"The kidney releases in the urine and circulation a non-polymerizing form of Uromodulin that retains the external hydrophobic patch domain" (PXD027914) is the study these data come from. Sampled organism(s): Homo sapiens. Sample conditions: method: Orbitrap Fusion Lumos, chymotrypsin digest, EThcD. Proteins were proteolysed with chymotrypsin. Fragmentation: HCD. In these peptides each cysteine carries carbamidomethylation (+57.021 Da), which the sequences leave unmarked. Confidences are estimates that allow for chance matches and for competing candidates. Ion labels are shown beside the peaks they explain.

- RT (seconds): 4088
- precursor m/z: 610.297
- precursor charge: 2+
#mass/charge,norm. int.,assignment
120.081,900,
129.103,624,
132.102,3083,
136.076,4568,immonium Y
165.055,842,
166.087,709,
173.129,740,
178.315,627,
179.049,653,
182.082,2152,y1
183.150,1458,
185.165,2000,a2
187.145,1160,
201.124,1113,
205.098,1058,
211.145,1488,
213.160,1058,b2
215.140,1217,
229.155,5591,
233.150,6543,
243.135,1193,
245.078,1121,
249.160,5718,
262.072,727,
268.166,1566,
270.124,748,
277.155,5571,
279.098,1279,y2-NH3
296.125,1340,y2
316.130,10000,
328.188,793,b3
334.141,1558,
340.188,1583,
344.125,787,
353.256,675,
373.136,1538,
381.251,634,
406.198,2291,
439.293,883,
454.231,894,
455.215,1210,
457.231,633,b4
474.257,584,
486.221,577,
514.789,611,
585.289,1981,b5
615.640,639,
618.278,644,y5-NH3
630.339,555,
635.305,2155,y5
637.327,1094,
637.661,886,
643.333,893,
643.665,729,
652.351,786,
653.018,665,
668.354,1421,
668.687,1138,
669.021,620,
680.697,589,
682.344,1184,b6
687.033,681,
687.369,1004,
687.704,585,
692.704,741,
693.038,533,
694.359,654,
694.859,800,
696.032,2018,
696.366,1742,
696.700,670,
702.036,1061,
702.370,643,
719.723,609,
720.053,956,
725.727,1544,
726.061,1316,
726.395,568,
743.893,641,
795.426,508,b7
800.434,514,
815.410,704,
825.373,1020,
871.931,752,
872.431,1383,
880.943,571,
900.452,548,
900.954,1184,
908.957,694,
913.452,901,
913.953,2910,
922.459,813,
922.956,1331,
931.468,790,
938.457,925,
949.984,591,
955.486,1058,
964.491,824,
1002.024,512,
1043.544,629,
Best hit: LVDEQPLENY, confident
PTMs: none
Explained intensity: 15%
Neutral mass: 1218.579 Da
Cleavage: one end was not made by the enzyme